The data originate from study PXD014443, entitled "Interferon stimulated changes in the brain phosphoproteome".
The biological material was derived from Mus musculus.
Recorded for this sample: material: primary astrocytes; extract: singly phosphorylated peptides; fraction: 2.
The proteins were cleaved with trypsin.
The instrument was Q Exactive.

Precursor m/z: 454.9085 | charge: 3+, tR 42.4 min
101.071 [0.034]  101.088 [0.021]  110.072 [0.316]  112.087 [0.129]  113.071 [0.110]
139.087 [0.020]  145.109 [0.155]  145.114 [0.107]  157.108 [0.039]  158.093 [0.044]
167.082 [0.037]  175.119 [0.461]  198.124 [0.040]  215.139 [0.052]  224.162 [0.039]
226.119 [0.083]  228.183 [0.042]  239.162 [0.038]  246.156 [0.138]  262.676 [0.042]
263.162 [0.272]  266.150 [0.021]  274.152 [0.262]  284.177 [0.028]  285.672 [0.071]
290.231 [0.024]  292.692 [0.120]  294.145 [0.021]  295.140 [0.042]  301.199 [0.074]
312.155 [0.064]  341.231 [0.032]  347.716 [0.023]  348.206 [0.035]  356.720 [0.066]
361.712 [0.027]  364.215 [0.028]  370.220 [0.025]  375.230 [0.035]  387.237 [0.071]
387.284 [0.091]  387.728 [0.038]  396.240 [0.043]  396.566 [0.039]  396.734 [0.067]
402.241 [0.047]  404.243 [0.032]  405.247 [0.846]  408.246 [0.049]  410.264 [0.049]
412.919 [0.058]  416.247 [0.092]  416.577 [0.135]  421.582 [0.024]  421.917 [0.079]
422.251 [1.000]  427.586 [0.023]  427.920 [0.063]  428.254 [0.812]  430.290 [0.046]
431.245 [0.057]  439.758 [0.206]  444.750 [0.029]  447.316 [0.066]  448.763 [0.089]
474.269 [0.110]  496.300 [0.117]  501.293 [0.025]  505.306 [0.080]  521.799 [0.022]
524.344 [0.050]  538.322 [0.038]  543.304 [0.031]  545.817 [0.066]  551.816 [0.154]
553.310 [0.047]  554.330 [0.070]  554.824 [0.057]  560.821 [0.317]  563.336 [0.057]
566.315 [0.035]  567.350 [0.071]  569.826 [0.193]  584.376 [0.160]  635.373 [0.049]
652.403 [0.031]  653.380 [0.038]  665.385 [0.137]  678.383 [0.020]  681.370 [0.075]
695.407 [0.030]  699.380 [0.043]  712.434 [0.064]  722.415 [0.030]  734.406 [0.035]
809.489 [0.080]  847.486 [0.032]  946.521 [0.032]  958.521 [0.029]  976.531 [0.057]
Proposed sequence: [iTRAQ4plex]-ELS[Phospho]PQHK[iTRAQ4plex]R
ID confidence: 0.99
Mods: an iTRAQ 4-plex tag on the N-terminus, phosphorylation on S3 and an iTRAQ 4-plex tag on K7; Molecular formula: C50[13C]6H96N17[15N]2O18P; Mass error: -1.7 ppm; Matched intensity: 52%; Backbone bonds with an ion: 7 of 7; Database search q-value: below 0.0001; Residues the ladder does not order: none
Peak assignments: immonium Q (101.071), immonium H (110.072), immonium R-NH3 (112.087), tag ion (145.109), y1-H2O+ (157.108), y1-NH3+ (158.093), y1+ (175.119), int. PQ-CO (198.124), y2++ (224.162), int. PQ (226.119), a1+ (246.156), b1+ (274.152), y3-NH3++ (284.177), y3++ (292.692), y4-NH3++ (348.206), y4++ (356.720), b2+ (387.237), y5-NH3++ (396.734), y5++ (405.247), int. HK[iTRAQ4plex] (410.264), precursor-H3PO4+++ (422.251), y2-NH3+ (430.290), y6-H3PO4++ (439.758), y2+ (447.316), y7-H3PO4++ (496.300), int. QHK[iTRAQ4plex] (538.322), b7-H3PO4++ (545.817), b4-H3PO4+ (553.310), y3-NH3+ (567.350), y3+ (584.376), int. PQHK[iTRAQ4plex] (635.373), b5-H3PO4+ (681.370), y4-NH3+ (695.407), y4+ (712.434), y5+ (809.489)